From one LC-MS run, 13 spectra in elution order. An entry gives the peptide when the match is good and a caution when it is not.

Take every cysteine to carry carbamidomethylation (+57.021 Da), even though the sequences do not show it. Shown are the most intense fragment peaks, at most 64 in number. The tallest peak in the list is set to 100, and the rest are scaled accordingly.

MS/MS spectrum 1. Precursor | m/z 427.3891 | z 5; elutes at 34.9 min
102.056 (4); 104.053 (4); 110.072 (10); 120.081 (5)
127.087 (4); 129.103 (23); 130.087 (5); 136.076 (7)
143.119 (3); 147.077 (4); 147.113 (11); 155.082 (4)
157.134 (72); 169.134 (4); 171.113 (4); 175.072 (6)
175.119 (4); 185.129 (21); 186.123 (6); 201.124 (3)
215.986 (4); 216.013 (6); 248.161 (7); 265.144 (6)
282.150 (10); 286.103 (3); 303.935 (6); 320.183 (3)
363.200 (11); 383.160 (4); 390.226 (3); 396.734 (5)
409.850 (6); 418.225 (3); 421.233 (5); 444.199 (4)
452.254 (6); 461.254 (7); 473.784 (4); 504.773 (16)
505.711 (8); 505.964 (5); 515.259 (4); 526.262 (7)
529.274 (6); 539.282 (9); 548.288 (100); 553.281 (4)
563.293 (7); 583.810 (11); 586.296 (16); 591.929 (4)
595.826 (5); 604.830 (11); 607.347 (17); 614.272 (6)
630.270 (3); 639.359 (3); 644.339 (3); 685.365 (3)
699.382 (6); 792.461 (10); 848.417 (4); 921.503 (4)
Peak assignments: 175.119 [y1 +R]; 363.200 [y3 +ST]; 526.262 [y4 +Y]; 614.272 [y10++]; 409.850 [y10+++]; 591.929 [y15+++]; 630.270 [y16+++ +D]; 104.053 [immonium M]; 110.072 [immonium H]; 136.076 [immonium Y]
Candidates, best first: {"LMDHGQSHPDDKDMYSTR": "90%"}
Modifications: none; Elemental formula: C87H133N27O32S2; Error: +1.9 ppm; Species: Mus musculus; Residues the ladder does not order: L1-M2, H4-H8, P9-M14, S16-T17

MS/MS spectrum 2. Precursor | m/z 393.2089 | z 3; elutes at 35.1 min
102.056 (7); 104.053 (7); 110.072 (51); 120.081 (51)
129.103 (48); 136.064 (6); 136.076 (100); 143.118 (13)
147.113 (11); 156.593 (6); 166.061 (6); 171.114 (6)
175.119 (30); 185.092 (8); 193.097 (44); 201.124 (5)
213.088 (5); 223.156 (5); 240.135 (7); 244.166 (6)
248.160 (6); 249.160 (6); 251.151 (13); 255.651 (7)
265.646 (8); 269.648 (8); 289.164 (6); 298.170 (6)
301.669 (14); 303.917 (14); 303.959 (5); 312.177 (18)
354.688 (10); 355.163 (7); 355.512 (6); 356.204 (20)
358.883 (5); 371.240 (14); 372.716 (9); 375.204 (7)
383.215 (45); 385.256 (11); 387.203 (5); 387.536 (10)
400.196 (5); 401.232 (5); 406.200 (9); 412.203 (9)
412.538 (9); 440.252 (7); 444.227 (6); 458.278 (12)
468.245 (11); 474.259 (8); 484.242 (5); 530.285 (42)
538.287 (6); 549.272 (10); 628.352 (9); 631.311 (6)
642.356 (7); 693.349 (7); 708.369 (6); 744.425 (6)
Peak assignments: 175.119 [y1 +R]; 312.177 [y2 +H]; 156.593 [y2++]; 383.215 [y3 +A]; 530.285 [y4 +F]; 265.646 [y4++]; 693.349 [y5 +Y]; 240.135 [b2-NH3]; 355.163 [b3-NH3]; 468.245 [b4-NH3]; 631.311 [b5-NH3]; 387.203 [precursor-H2O+++]; 387.536 [precursor-NH3+++]; 110.072 [immonium H]; 120.081 [immonium F]; 136.076 [immonium Y]
Candidates, best first: {"QKDIYFAHR": "99%"}
Modifications: none; Elemental formula: C54H80N16O14; Error: +0.7 ppm; Species: Mus musculus; Residues the ladder does not order: Q1-I4
Probable second peptide in the scan: RFPHEQPLR, charge 3, m/z 393.88; its peaks: 385.256 [y3]; 401.232 [b3]; 538.287 [b4]; 642.356 [y5]

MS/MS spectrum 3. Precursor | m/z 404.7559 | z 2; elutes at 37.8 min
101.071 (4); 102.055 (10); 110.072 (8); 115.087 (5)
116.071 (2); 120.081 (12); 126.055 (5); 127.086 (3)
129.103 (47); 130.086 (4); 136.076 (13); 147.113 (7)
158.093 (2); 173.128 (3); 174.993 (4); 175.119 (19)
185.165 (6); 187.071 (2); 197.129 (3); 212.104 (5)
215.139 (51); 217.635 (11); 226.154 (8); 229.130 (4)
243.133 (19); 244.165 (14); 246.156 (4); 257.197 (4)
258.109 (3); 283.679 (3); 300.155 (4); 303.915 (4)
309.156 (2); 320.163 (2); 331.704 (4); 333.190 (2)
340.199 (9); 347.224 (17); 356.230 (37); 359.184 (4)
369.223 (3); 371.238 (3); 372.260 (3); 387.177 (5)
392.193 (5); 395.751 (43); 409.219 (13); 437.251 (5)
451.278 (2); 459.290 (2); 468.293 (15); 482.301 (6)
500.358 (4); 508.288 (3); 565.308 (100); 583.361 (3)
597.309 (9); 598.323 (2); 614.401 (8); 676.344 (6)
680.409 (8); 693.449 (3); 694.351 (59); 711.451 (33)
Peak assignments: -
Candidates, best first: unidentified
Several fragments fit a peptide of similar m/z: IEGVYAR, charge 2, m/z 404.22; its peaks: 175.119 [y1]; 243.133 [b2]; 246.156 [y2]; 300.155 [b3]; 409.219 [y3]; 508.288 [y4]; 565.308 [y5]; 694.351 [y6]

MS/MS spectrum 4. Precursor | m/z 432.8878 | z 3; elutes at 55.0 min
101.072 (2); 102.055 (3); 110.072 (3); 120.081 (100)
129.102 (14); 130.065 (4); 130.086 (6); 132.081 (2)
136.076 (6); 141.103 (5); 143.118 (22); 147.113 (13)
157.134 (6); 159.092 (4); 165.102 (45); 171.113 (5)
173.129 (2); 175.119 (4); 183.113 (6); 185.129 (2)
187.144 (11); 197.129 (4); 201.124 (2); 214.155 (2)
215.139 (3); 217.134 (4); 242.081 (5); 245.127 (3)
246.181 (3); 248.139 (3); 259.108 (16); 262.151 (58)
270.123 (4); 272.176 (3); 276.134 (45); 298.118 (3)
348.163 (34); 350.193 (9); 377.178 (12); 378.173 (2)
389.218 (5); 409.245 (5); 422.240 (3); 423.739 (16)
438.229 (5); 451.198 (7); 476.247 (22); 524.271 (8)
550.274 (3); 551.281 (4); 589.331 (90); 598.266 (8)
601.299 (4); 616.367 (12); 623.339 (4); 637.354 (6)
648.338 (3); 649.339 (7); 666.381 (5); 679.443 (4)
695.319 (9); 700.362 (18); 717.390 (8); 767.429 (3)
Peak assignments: 147.113 [y1 +K]; 666.381 [y5]; 129.102 [y1-H2O]; 130.086 [y1-NH3]; 272.176 [a2]; 102.055 [immonium E]; 136.076 [immonium Y]; 159.092 [immonium W]
Candidates, best first: {"LWDTDVEYKK": "60%"}

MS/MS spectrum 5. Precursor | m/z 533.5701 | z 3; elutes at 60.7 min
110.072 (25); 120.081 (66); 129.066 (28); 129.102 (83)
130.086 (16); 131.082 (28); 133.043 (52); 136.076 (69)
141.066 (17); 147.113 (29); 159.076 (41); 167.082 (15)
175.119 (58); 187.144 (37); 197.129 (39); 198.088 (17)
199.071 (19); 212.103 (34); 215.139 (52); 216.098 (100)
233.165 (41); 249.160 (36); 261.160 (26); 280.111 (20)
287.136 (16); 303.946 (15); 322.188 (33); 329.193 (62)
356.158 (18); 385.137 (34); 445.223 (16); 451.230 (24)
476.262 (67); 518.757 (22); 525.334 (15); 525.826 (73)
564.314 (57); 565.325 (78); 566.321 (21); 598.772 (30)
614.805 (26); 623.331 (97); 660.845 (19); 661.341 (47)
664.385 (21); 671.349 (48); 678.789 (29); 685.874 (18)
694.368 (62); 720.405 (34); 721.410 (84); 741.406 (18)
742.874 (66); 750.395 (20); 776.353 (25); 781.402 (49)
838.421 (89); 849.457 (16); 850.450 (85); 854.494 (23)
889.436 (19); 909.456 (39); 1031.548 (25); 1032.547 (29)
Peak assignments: 147.113 [y1 +K]; 776.353 [y6]; 889.436 [y7 +L]; 445.223 [y7++]; 518.757 [y8++ +F]; 598.772 [y9++ +C]; 678.789 [y10++ +C]; 129.102 [y1-H2O]; 130.086 [y1-NH3]; 215.139 [a2]; 120.081 [immonium F]; 133.043 [immonium C(cam)]
Candidates, best first: {"ELCCFLDDDRQK": "90%"}
Modifications: only the fixed ones; Elemental formula: C65H103N19O24S2; Error: +1.2 ppm; Species: Mus musculus; Residues the ladder does not order: E1-L2, D7-Q11
Probable second peptide in the scan: ASAGSAFFPGR, charge 2, m/z 534.27; its peaks: 159.076 [b2]; 175.119 [y1]; 287.136 [b4]; 329.193 [y3]; 476.262 [y4]; 623.331 [y5]; 694.368 [y6]; 781.402 [y7]; 838.421 [y8]; 909.456 [y9]

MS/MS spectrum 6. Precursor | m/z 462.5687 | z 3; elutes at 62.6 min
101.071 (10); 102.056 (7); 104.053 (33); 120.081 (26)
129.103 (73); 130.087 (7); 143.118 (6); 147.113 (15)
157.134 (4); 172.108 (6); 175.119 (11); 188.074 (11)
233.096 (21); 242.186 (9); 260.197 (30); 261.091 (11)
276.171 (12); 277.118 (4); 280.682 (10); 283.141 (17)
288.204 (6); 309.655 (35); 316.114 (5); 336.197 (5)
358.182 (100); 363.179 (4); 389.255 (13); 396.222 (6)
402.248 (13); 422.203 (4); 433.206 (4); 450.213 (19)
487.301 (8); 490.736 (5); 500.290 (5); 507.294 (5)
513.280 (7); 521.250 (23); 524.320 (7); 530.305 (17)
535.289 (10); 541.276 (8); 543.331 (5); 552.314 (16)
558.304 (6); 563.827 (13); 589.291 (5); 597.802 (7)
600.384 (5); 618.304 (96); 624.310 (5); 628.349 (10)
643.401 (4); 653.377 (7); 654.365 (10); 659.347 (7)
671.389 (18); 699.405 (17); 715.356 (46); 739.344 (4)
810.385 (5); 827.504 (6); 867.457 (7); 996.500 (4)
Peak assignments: 175.119 [y1 +R]; 618.304 [y8]; 309.655 [y8++]; 654.365 [b9]; 996.500 [b15]; 450.213 [y13-H2O++]; 521.250 [y15-H2O++]
Candidates, best first: {"AALAAAGGAGGGGGGAGSR": "60%"}

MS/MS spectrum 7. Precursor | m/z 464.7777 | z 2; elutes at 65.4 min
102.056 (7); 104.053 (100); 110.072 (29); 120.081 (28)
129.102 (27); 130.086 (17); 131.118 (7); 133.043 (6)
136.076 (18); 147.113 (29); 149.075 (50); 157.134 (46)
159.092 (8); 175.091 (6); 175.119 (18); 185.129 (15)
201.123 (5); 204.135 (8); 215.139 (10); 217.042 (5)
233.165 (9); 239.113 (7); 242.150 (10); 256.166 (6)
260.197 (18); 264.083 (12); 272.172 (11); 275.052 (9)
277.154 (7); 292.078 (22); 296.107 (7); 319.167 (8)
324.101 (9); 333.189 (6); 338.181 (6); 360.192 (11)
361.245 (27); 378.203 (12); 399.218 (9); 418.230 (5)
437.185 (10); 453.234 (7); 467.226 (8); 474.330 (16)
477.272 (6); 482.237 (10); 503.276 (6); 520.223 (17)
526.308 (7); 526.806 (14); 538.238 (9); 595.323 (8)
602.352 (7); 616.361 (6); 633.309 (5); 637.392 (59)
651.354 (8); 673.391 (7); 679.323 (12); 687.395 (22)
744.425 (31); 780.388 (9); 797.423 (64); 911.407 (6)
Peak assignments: 147.113 [y1 +K]; 418.230 [y4 +AAE]; 602.352 [y6 +LA]; 673.391 [y7 +A]; 744.425 [y8 +A]; 185.129 [b2 +LA]; 256.166 [b3 +A]; 129.102 [y1-H2O]; 130.086 [y1-NH3]; 157.134 [a2]; 102.056 [immonium E]
Candidates, best first: {"LAAALAAAEK": "99%"}
Modifications: none; Elemental formula: C41H73N11O13; Error: +2.1 ppm; Species: Mus musculus; Residues the ladder does not order: L1-A2, L5-A6, A7-E9
Probable second peptide in the scan: MCYLTIK, charge 2, m/z 464.74; its peaks: 260.197 [y2]; 292.078 [b2]; 361.245 [y3]; 474.330 [y4]; 637.392 [y5]; 797.423 [y6]

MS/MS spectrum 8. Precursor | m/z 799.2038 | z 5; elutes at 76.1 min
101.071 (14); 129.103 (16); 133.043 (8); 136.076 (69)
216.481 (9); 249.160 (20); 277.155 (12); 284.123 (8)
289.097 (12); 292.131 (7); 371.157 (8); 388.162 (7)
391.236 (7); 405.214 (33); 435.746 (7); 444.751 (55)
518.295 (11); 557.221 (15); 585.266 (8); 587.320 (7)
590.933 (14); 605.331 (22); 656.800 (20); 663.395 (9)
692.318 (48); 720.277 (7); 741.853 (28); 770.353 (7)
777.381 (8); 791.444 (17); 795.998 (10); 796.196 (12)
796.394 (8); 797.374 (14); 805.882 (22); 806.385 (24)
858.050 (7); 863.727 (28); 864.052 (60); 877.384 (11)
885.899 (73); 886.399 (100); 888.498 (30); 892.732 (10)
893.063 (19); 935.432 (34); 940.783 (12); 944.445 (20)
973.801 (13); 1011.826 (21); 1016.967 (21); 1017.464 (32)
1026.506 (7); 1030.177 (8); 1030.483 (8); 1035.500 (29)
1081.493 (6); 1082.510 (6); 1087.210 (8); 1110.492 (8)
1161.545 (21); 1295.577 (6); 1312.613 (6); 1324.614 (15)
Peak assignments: 391.236 [y3 +PFK]; 791.444 [y8]; 888.498 [y9 +P]; 444.751 [y9++]; 770.353 [b13++]; 1011.826 [b26+++]; 1035.500 [b27+++ +A]; 129.103 [y1-H2O]; 277.155 [y2-NH3]; 435.746 [y9-H2O++]; 101.071 [immonium Q]; 133.043 [immonium C(cam)]; 136.076 [immonium Y]
Candidates, best first: {"ERPCLQGYYTAAELKPVFDRPPQDSNAPGASGKPFK": "60%"}
Probable second peptide in the scan: LYQLSPADSGEYVCQVAGSSHPEHEASFK, charge 4, m/z 799.12; its peaks: 405.214 [b3]; 518.295 [b4]; 605.331 [b5]; 944.445 [y8]; 1161.545 [b11]; 1324.614 [b12]

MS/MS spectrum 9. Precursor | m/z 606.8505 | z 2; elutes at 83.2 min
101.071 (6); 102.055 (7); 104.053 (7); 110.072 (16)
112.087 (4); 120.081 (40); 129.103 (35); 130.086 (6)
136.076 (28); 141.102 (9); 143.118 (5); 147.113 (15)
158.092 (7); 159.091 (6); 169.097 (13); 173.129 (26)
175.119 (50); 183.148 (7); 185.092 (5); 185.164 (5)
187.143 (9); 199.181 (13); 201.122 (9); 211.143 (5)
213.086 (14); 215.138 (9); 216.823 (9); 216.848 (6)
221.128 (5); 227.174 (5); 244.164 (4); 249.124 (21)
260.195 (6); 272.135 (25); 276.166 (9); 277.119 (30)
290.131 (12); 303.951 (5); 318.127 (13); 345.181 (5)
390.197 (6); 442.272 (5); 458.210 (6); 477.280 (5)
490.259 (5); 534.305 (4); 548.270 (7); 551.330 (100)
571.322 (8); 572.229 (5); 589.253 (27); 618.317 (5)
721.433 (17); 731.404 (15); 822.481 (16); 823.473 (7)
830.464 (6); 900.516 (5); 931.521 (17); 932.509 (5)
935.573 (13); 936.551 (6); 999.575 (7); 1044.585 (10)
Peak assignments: 175.119 [y1 +R]; 490.259 [y4 +SID]; 618.317 [y5 +Q]; 731.404 [y6 +L]; 830.464 [y7 +V]; 931.521 [y8 +T]; 1044.585 [y9 +L]; 571.322 [y10++ +P]; 169.097 [b2 +AP]; 158.092 [y1-NH3]; 272.135 [y2-H2O]; 141.102 [a2]; 101.071 [immonium Q]; 112.087 [immonium R-NH3]
Candidates, best first: {"APLTVLQSIDR": "99%"}
Modifications: none; Elemental formula: C53H93N15O17; Error: -0.8 ppm; Species: Mus musculus; Residues the ladder does not order: S8-D10

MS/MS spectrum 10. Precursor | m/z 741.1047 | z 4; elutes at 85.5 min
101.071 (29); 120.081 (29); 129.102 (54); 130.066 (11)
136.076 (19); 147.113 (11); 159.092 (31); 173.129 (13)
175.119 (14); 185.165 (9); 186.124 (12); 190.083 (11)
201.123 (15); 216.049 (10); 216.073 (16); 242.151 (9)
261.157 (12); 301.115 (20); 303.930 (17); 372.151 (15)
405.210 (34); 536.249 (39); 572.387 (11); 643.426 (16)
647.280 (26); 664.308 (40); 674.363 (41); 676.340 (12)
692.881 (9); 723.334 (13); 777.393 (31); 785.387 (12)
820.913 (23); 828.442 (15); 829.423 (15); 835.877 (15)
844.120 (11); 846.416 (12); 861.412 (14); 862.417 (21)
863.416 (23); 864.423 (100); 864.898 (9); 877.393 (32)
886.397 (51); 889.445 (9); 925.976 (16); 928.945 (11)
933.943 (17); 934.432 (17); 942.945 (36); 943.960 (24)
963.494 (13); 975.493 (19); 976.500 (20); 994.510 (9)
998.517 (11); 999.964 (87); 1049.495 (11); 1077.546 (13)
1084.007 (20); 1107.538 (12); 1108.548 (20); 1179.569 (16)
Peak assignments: 147.113 [y1 +K]; 261.157 [y2 +N]; 405.210 [y4 +GS]; 536.249 [y5 +M]; 664.308 [y6 +Q]; 777.393 [y7 +L]; 864.423 [y8 +S]; 963.494 [y9 +V]; 1077.546 [y10 +N]; 674.363 [b5]; 828.442 [b7 +PG]; 835.877 [b14++]; 886.397 [b15++ +T]; 942.945 [b16++ +L]; 999.964 [b17++ +N]; 1049.495 [b18++ +V]; 129.102 [y1-H2O]; 647.280 [y6-NH3]; 846.416 [y8-H2O]; 877.393 [b15-H2O++]; 933.943 [b16-H2O++]; 934.432 [b16-NH3++]; 1084.007 [b19-H2O++]; 173.129 [SL-CO internal]; 201.123 [SL internal]; 242.151 [QI internal]; 101.071 [immonium Q]; 120.081 [immonium F]
Candidates, best first: {"RQIFEPGLGMEHCDTLNVSLQMGSNK": "99%"}
Modifications: only the fixed ones; Elemental formula: C124H201N37O41S3; Error: -1.5 ppm; Species: Mus musculus; Residues the ladder does not order: R1-E5, P6-G7, L8-D14, G23-S24

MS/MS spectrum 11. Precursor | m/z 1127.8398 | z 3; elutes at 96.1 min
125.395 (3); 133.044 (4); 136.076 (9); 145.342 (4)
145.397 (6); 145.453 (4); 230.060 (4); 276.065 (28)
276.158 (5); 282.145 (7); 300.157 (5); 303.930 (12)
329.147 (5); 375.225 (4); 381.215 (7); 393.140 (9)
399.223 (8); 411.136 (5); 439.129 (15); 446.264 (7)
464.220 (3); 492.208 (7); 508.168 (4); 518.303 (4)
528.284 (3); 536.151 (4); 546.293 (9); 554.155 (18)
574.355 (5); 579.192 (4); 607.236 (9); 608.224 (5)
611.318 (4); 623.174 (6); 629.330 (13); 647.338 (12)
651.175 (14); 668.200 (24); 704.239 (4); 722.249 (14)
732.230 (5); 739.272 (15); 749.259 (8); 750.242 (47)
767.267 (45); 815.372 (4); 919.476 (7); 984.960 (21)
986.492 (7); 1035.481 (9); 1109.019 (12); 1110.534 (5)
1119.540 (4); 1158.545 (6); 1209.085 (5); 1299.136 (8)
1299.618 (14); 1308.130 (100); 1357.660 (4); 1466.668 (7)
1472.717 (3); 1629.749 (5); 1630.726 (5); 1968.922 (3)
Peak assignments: 276.158 [y2 +EK]; 375.225 [y3 +V]; 446.264 [y4 +A]; 574.355 [y5 +K]; 919.476 [y8 +SEE]; 1466.668 [y13]; 815.372 [y14++ +Y]; 1968.922 [y17 +PLE]; 984.960 [y17++]; 1035.481 [y18++ +T]; 1109.019 [y19++ +F]; 1158.545 [y20++ +V]; 1209.085 [y21++ +T]; 1308.130 [y23++ +PT]; 1357.660 [y24++ +V]; 276.065 [b2 +CD]; 439.129 [b3 +Y]; 554.155 [b4 +D]; 668.200 [b5 +N]; 767.267 [b6 +V]; 1299.136 [y23-H2O++]; 1299.618 [y23-NH3++]; 536.151 [b4-H2O]; 651.175 [b5-NH3]; 749.259 [b6-H2O]; 750.242 [b6-NH3]; 133.044 [a1]; 411.136 [a3]; 739.272 [a6]; 282.145 [PTT-H2O internal]; 300.157 [PTT internal]; 329.147 [DNV internal]; 393.140 [YDN internal]; 399.223 [VPTT internal]; 492.208 [YDNV internal]; 508.168 [DYDN internal]; 546.293 [PTTVF internal]; 647.338 [PTTVFT internal]; 136.076 [immonium Y]
Candidates, best first: {"CDYDNVPTTVFTPLEYGCCGLSEEKAVEK": "99%"}
Modifications: only the fixed ones; Elemental formula: C145H221N35O52S3; Error: +2.6 ppm; Species: Mus musculus; Residues the ladder does not order: C1-D2, P7-T8, P13-E15, G17-L21, S22-E24, E28-K29

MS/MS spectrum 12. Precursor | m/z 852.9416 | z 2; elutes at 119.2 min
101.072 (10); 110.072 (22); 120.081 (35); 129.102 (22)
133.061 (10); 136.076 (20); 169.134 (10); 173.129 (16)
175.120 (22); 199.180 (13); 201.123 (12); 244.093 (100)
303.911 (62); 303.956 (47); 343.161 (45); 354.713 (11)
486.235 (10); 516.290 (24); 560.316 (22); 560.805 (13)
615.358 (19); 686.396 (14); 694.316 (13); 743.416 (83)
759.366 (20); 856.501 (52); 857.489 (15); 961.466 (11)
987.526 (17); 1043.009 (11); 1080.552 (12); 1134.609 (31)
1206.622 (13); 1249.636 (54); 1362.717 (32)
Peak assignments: 175.120 [y1 +R]; 516.290 [y4 +NNI]; 615.358 [y5 +V]; 686.396 [y6 +A]; 743.416 [y7 +G]; 856.501 [y8 +L]; 1134.609 [y10 +FM]; 1249.636 [y11 +D]; 1362.717 [y12 +L]; 244.093 [b2 +DQ]; 343.161 [b3 +V]; 101.072 [immonium Q]; 120.081 [immonium F]
Candidates, best first: {"DQVLDFMLGAVNNIR": "99%"}
Modifications: none; Elemental formula: C74H121N21O23S; Error: +1.3 ppm; Species: Mus musculus; Residues the ladder does not order: D1-Q2, F6-M7, N12-I14

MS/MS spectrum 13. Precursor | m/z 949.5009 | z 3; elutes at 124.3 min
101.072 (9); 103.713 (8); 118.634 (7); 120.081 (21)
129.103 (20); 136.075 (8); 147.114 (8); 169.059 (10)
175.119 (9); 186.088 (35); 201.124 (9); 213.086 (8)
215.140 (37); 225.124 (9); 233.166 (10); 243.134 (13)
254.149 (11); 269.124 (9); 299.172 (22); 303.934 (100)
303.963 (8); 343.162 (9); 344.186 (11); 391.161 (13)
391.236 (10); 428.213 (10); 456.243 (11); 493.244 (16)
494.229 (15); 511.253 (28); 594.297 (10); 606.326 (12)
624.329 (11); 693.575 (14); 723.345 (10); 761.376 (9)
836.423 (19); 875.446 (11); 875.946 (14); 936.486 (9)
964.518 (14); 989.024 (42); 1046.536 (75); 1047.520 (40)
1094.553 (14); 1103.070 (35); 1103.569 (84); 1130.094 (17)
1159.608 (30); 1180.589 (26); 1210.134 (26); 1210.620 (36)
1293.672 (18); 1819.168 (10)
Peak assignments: 175.119 [y1 +R]; 594.297 [y5]; 723.345 [y6 +E]; 836.423 [y7 +L]; 964.518 [y8 +K]; 1180.589 [y10 +SE]; 1293.672 [y11 +I]; 875.446 [y15++]; 989.024 [y18++ +GGI]; 1046.536 [y19++ +D]; 1103.070 [y20++ +I]; 1159.608 [y21++ +L]; 1210.134 [y22++ +T]; 243.134 [b2 +EL]; 428.213 [b4 +GQ]; 1094.553 [y20-NH3++]; 225.124 [b2-H2O]; 511.253 [b5-H2O]; 624.329 [b6-H2O]; 215.140 [a2]; 186.088 [GQ internal]; 201.124 [IS internal]; 299.172 [LGQ internal]; 343.162 [IDGG internal]; 101.072 [immonium Q]; 120.081 [immonium F]; 875.946 [y15++ isotope]; 1103.569 [y20++ isotope]
Candidates, best first: {"ELGQTLIDGGILDDIISEKLEAFNSR": "99%"}
Modifications: none; Elemental formula: C124H204N32O44; Error: +3.5 ppm; Species: Mus musculus; Residues the ladder does not order: E1-L2, G3-Q4, G9-I11, L12-I15, S17-E18, A22-S25

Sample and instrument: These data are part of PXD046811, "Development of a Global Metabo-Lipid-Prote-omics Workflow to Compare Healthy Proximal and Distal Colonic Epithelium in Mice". The sample was obtained from Mus musculus. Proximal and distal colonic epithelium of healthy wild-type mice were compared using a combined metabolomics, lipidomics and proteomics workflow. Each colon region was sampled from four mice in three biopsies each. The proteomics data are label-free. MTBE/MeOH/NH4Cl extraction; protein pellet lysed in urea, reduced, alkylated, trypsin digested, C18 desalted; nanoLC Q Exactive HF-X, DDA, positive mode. Experimental condition: genotype: wild type; health: healthy. Digestion of the proteins employed trypsin. The instrument was Q Exactive HF-X, and the fragmentation method was HCD.